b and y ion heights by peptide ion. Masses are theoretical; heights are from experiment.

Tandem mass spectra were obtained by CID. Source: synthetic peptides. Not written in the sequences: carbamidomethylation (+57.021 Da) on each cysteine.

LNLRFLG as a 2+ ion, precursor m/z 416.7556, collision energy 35
	[189.123]=5 y2
	[228.134]=42 b2
	[322.698]=7 b5^2
	[336.192]=5 y3
	[341.218]=9 b3
	[360.214]=3 y6^2
	[379.240]=100 b6^2
	[492.293]=29 y4
	[497.319]=10 b4
	[605.377]=78 y5
	[644.388]=24 b5
	[719.420]=16 y6
	[757.472]=5 b6

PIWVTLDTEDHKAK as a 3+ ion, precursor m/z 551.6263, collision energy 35
	[211.144]=8 b2
	[242.156]=2 y4^2
	[346.245]=1 y3
	[397.223]=4 b3
	[414.714]=4 y7^2
	[472.228]=2 y8^2
	[483.304]=2 y4
	[496.292]=5 b4
	[528.770]=2 y9^2
	[579.293]=7 y10^2
	[597.340]=1 b5
	[598.331]=2 y5
	[628.828]=10 y11^2
	[654.317]=1 b11^2
	[710.424]=2 b6
	[718.364]=2 b12^2
	[721.867]=100 y12^2
	[727.373]=2 y6
	[753.883]=2 b13^2
	[778.409]=9 y13^2
	[825.451]=3 b7
	[828.421]=2 y7

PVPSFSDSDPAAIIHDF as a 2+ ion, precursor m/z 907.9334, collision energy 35
	[381.213]=3 b4
	[418.172]=39 y3
	[528.282]=13 b5
	[531.256]=35 y4
	[615.314]=3 b6
	[644.340]=23 y5
	[715.377]=16 y6
	[730.341]=19 b7
	[761.346]=10 y14^2
	[767.880]=35 b15^2
	[786.414]=3 y7
	[809.873]=94 y15^2
	[817.373]=13 b8
	[825.394]=90 b16^2
	[859.407]=77 y16^2
	[883.467]=100 y8
	[932.400]=74 b9
	[998.494]=10 y9
	[1085.526]=29 y10
	[1100.490]=10 b11
	[1171.527]=19 b12
	[1200.553]=13 y11
	[1284.611]=35 b13
	[1287.585]=29 y12
	[1397.695]=39 b14
	[1434.654]=10 y13
	[1521.686]=6 y14
	[1618.738]=74 y15

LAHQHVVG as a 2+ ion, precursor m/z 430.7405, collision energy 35
	[175.108]=11 y2
	[185.128]=2 b2
	[274.176]=3 y3
	[294.156]=5 b5^2
	[322.187]=7 b3
	[338.680]=35 y6^2
	[343.690]=40 b6^2
	[374.198]=2 y7^2
	[393.224]=100 b7^2
	[411.235]=5 y4
	[539.294]=4 y5
	[587.305]=9 b5
	[676.353]=6 y6
	[686.373]=29 b6
	[785.442]=2 b7

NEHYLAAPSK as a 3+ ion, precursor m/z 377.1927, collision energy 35
	[147.113]=6 y1
	[166.102]=23 y3^2
	[201.621]=14 y4^2
	[234.145]=5 y2
	[237.140]=14 y5^2
	[244.093]=16 b2
	[272.611]=2 b4^2
	[293.682]=6 y6^2
	[329.153]=34 b5^2
	[331.198]=100 y3
	[364.672]=59 b6^2
	[381.152]=1 b3
	[400.190]=22 b7^2
	[402.235]=54 y4
	[443.743]=53 y8^2
	[448.717]=4 b8^2
	[473.272]=92 y5
	[492.233]=2 b9^2
	[508.264]=98 y9^2
	[544.215]=10 b4
	[586.356]=2 y6
	[657.299]=12 b5
	[728.336]=11 b6
	[799.373]=5 b7

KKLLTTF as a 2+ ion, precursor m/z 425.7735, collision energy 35
	[166.086]=95 y1
	[242.186]=2 b4^2
	[257.197]=9 b2
	[267.134]=53 y2
	[343.234]=34 b6^2
	[361.726]=2 y6^2
	[368.182]=32 y3
	[370.281]=15 b3
	[481.266]=6 y4
	[483.365]=29 b4
	[584.413]=37 b5
	[594.350]=9 y5
	[685.461]=100 b6
	[722.445]=36 y6

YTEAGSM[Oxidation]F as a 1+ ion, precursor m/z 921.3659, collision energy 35
	[313.122]=17 y2
	[394.161]=6 b3
	[400.154]=20 y3
	[457.175]=36 y4
	[465.198]=8 b4
	[522.219]=9 b5
	[528.212]=100 y5
	[609.251]=26 b6
	[657.255]=55 y6
	[756.287]=80 b7
	[758.303]=9 y7

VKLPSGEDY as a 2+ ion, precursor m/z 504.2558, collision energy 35
	[182.081]=17 y1
	[228.171]=37 b2
	[297.108]=11 y2
	[341.255]=17 b3
	[356.205]=2 b7^2
	[413.719]=15 b8^2
	[426.151]=2 y3
	[438.307]=8 b4
	[454.722]=2 y8^2
	[483.172]=6 y4
	[525.340]=4 b5
	[570.204]=7 y5
	[582.361]=2 b6
	[667.257]=38 y6
	[711.404]=12 b7
	[780.341]=100 y7
	[826.430]=27 b8
	[908.436]=6 y8

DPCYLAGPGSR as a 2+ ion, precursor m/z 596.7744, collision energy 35
	[213.087]=1 b2
	[262.151]=2 y2
	[373.118]=16 b3
	[416.225]=30 y4
	[473.247]=100 y5
	[490.735]=29 y9^2
	[536.181]=25 b4
	[539.261]=11 y10^2
	[544.284]=75 y6
	[649.265]=49 b5
	[657.368]=55 y7
	[720.302]=76 b6
	[777.324]=24 b7
	[820.431]=26 y8
	[931.398]=2 b9
	[980.462]=7 y9
	[1018.430]=2 b10